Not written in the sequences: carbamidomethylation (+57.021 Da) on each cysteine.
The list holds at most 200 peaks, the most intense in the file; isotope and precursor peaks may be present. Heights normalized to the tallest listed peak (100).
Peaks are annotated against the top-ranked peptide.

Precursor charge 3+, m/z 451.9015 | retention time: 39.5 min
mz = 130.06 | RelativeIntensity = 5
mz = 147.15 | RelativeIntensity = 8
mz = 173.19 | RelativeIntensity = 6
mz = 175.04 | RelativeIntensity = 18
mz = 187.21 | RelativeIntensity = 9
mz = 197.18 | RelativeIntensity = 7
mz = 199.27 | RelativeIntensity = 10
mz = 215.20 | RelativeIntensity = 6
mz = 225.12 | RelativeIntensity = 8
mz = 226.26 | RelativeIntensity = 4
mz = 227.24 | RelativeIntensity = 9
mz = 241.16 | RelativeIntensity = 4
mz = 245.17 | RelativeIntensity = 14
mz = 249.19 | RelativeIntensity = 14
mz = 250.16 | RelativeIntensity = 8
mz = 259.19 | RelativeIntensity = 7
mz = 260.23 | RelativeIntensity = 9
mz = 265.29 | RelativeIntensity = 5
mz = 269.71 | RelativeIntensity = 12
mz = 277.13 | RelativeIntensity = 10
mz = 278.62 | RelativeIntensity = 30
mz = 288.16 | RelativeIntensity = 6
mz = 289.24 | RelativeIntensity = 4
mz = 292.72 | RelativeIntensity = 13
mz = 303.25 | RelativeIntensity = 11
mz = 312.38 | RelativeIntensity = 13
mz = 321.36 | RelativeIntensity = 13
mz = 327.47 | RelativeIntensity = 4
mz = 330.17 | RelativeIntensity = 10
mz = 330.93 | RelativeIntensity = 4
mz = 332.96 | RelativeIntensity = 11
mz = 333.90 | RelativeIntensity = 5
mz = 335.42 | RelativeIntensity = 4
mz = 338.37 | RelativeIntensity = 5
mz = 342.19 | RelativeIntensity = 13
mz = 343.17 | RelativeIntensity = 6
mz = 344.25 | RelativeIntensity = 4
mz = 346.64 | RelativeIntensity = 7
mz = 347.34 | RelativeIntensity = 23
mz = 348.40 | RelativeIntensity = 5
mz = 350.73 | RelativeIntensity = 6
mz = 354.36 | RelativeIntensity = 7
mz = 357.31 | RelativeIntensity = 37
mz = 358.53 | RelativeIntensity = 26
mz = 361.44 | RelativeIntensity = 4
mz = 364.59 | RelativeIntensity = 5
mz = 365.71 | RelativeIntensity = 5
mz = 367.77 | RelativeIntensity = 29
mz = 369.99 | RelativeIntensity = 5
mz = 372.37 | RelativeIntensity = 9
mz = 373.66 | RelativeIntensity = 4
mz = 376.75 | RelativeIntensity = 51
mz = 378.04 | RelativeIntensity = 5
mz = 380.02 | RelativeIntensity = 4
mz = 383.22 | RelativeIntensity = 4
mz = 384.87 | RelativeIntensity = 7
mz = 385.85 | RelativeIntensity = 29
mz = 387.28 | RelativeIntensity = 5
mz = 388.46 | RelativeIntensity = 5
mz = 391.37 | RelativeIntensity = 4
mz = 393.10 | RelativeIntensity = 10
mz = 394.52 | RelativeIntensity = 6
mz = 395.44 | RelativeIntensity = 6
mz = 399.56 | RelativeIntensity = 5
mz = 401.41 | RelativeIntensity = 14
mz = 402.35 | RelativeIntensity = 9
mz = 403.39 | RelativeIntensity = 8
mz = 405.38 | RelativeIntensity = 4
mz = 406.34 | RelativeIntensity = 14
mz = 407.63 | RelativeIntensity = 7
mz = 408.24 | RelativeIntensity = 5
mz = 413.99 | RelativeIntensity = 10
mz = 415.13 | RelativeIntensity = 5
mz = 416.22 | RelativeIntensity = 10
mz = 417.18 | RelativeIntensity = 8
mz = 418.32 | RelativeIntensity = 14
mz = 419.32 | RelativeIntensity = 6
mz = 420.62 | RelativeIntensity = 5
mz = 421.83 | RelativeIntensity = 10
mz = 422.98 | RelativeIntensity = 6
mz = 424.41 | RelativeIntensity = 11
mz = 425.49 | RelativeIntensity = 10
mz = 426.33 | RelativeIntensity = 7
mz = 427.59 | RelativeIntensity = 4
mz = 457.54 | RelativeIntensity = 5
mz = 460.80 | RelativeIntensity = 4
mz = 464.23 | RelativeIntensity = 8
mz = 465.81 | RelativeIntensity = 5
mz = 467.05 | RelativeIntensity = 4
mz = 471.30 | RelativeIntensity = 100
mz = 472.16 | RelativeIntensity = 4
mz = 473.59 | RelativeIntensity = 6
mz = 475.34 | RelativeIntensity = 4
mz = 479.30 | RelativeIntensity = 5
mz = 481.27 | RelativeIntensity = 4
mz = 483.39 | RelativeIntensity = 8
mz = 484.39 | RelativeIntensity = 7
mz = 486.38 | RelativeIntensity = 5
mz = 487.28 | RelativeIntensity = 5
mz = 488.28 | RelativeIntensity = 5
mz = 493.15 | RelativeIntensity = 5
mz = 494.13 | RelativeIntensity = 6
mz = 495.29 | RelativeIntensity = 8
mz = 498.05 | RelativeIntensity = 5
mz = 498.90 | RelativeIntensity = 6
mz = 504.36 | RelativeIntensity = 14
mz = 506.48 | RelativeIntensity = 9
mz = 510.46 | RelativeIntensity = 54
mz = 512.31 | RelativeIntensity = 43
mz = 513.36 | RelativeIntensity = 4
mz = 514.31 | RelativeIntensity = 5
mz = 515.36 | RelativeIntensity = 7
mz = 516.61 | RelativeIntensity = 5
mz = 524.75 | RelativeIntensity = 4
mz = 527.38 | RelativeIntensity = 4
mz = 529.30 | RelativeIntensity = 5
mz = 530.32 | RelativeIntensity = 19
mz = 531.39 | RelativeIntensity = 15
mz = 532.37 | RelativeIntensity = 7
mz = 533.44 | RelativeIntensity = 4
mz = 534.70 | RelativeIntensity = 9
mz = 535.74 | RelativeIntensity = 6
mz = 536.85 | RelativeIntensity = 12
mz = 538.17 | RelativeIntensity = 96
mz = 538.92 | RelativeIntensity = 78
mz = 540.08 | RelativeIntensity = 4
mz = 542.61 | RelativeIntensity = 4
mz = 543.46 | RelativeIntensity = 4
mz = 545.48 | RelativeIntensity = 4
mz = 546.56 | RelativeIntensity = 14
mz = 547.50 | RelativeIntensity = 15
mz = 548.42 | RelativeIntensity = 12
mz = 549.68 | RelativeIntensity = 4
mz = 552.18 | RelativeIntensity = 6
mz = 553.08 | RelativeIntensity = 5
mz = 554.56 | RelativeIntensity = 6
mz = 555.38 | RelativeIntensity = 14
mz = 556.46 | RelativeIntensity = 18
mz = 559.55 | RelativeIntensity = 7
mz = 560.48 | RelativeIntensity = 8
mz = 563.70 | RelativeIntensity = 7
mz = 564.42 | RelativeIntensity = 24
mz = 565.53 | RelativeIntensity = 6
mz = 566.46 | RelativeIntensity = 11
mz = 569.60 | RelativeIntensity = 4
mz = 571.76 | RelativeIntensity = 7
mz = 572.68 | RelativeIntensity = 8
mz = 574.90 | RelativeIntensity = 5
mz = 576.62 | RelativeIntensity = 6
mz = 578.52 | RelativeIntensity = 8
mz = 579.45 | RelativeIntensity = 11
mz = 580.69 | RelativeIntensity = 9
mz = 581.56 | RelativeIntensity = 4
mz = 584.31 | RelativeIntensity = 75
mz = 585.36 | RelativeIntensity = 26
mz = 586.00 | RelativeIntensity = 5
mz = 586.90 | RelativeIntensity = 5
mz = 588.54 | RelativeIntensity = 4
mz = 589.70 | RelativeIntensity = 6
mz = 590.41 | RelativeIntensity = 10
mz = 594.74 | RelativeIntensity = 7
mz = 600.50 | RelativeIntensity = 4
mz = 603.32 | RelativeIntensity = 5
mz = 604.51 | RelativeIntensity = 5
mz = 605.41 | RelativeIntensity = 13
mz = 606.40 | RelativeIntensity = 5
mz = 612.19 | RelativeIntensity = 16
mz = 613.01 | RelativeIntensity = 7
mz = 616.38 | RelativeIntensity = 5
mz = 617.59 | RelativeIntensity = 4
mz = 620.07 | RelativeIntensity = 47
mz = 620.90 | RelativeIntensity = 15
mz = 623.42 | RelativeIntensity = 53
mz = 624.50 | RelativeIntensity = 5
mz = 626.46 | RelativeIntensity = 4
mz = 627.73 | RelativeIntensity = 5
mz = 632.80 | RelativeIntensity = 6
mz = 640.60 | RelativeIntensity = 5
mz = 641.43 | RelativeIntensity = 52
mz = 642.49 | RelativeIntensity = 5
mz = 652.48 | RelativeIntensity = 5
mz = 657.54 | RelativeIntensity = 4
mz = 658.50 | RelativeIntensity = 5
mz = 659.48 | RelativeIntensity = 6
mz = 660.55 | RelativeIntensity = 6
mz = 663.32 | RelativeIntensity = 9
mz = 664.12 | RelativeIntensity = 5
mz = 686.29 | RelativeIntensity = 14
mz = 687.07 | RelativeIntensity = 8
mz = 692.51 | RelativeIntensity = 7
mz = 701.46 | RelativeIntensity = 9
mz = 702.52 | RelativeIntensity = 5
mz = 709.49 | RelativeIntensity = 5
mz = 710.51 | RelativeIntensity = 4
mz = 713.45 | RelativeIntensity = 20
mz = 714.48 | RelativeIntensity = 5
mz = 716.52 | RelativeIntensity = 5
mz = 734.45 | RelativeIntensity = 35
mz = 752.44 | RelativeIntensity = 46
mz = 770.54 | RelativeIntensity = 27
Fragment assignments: no assignments
Candidate: no peptide assigned
Precursor neutral mass: 1352.683 Da

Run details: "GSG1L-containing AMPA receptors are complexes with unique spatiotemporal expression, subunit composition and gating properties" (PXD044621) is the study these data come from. Material from Rattus norvegicus was analysed. Conditions of this sample: material: brain membranes; extract: affinity purified protein complexes, in-gel tryptic digest. The enzyme used for digestion was trypsin. Instrument = LTQ Orbitrap Elite. Fragment masses are of low resolution, good to about 0.5 m/z.